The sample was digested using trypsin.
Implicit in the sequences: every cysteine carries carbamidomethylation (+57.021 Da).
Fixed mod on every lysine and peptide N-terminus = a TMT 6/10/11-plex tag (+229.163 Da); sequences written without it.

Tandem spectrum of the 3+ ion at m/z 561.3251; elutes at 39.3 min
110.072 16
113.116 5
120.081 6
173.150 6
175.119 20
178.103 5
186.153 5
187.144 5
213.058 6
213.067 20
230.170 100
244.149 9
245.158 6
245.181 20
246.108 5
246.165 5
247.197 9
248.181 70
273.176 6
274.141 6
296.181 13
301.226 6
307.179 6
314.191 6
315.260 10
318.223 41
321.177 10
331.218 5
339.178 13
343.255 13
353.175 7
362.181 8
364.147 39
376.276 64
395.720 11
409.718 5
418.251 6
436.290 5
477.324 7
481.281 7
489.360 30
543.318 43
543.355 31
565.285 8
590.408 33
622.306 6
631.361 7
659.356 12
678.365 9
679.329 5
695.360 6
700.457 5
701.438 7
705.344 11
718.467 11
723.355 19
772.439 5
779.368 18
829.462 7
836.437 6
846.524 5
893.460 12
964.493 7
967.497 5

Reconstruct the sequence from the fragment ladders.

Converting the precursor at m/z 561.3251 (3+) to neutral mass gives 1680.953 Da.

Start at 19.018 (water plus a proton) and follow the y series from the C-terminus:
y1 376.276: +357.258 = K(+229.16)
y2 489.360: +113.084 = L/I
y3 590.408: +101.048 = T
y4 718.467: +128.059 = Q
y? 846.524: +128.057 = possibly Q, or A + G
Intact peptide (MH+) less the final y ion: 835.44 = an open gap

Series: b; read from: N-terminus; start: a proton (1.007):
b1 331.218: +330.211 = T with the terminal +229.16
b2 418.251: +87.033 = S
b3 565.285: +147.034 = M(+15.99)
b4 622.306: +57.021 = G
b5 723.355: +101.049 = T
b6 836.437: +113.082 = L/I
b7 893.460: +57.023 = G
b8 964.493: +71.033 = A

Spectrum assigned to TSM(+15.99)GTLGAQTLK (calc. 1680.949 Da). Telling L from I takes more than these masses.

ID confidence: confident, 99%
Fragment assignments: intact tag = 230.170, y1 = 376.276, y3 = 590.408, y2 = 489.360, y2++ = 245.181, b5 = 723.355, b5-CH4SO = 659.356, b7 = 893.460, b5-H2O = 705.344, y4 = 718.467, b3 = 565.285, y4-NH3 = 701.438, b8 = 964.493, b7-CH4SO = 829.462, b4 = 622.306, b2 = 418.251, b6 = 836.437, a5 = 695.360, y6 = 846.524, y4-H2O = 700.457, b1 = 331.218, b6-CH4SO = 772.439